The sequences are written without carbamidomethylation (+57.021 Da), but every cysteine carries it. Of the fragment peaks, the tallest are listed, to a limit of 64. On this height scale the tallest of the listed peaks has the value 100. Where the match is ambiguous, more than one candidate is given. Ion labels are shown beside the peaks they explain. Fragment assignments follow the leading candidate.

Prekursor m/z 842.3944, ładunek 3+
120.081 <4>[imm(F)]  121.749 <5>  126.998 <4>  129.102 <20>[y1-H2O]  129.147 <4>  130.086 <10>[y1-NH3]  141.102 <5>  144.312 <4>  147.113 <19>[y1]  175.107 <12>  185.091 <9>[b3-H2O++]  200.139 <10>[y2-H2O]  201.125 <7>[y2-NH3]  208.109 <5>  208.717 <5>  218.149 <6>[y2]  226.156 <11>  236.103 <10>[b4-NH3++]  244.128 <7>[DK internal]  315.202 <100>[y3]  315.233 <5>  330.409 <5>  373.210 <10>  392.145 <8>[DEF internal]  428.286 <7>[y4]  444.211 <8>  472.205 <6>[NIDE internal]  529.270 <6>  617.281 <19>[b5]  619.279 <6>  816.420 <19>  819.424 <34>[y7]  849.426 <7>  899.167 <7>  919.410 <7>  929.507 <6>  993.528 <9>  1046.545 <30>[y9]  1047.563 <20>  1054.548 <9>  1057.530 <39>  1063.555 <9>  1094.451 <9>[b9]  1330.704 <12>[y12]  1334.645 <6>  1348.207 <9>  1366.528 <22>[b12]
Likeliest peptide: (ac)-TDKTESNM(ox)ETGNINIDEFLPAK
Confidence in the match: 90%
Mods: acetylation on the N-terminus and oxidation on M8; Molecular formula: C106H169N27O42S; Calculated mass: 2524.1639 Da; Mass error: -1.0 ppm; Share of listed intensity explained: 59%; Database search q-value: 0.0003; Protein's organism: Trichoplusia ni; Measured neutral mass: 2524.161 Da; Residues the ladder does not order: T1-E5, S6-E9, G11-N12, N14-I15, D16-F18

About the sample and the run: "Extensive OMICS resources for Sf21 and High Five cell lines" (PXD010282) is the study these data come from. The study covers Spodoptera frugiperda and Trichoplusia ni. Sample conditions: strain: High Five; material: cells; extract: tryptic peptides, high pH reversed-phase prefractionated; method: MaxQuant Andromeda peak list, HCD FTMS. Digested with trypsin. Charge deconvolution was applied to those fragments whose charge was readable.